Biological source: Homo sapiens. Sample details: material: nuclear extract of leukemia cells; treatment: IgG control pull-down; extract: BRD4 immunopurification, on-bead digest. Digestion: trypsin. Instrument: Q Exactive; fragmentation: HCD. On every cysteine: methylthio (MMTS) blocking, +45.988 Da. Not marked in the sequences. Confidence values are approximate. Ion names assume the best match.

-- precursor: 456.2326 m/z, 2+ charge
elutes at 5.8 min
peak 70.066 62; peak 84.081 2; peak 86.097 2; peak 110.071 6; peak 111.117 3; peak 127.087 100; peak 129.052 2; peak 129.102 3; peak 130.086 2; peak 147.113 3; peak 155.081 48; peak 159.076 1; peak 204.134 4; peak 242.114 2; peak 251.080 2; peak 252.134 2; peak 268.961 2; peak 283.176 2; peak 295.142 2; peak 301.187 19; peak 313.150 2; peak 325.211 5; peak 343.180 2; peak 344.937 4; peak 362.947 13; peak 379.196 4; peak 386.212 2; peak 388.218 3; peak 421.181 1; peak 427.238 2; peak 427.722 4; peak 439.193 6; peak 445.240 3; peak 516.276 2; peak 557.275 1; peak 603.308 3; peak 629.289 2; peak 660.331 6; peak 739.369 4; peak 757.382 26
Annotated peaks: none made
Best hit: none found